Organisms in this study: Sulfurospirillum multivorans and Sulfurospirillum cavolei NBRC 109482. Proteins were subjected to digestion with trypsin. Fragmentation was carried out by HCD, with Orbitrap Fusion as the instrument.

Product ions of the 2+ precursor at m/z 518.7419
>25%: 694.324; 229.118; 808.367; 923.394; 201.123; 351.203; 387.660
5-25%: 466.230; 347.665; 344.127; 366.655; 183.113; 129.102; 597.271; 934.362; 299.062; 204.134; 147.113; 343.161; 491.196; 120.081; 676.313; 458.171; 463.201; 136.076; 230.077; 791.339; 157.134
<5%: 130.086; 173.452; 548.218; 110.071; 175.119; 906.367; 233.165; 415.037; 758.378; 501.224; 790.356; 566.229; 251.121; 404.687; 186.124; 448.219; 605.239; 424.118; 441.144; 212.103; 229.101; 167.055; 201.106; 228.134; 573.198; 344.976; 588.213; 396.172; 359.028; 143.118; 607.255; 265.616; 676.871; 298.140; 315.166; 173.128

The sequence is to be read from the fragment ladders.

Charge 2+ and m/z 518.7419 put the neutral mass of the precursor at 1035.469 Da.

The y ions, taken from the C-terminus, build up from water plus a proton (19.018):
y1 147.113: +128.095 = K
y2 204.134: +57.021 = G
y3 351.203: +147.069 = F
y4 466.230: +115.027 = D
y5 597.271: +131.041 = M
y6 694.324: +97.053 = P
y7 808.367: +114.043 = N
y8 923.394: +115.027 = D
Step from the final y ion to the whole peptide (MH+): 113.08 = L/I

b series read N-terminus first; origin at a proton (1.007):
b2 229.118: +228.111 = possibly D + L/I, or E + V, or M + P (order not shown)
b3 343.161: +114.043 = N

Peptide match LDNPMDFGK; calc. mass 1035.470 Da. Note that the steps do not separate L from I.

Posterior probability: 99%
Fragment matches: 694.324 is y6; 229.118 is b2; 808.367 is y7; 923.394 is y8; 201.123 is a2; 351.203 is y3; 466.230 is y4; 347.665 is y6(2+); 344.127 is internal-PMD; 129.102 is y1-H2O; 597.271 is y5; 204.134 is y2; 147.113 is y1; 343.161 is b3; 491.196 is internal-PMDF; 120.081 is F immonium; 676.313 is y6-H2O; 458.171 is internal-DNPM; 230.077 is internal-DN; 791.339 is y7-NH3; 130.086 is y1-NH3; 548.218 is internal-PMDFG; 906.367 is y8-NH3; 790.356 is y7-H2O; 404.687 is y7(2+); 186.124 is y2-H2O; 448.219 is y4-H2O; 212.103 is internal-NP; 229.101 is internal-PM; 201.106 is internal-PM-CO; 396.172 is y7-NH3(2+); 315.166 is a3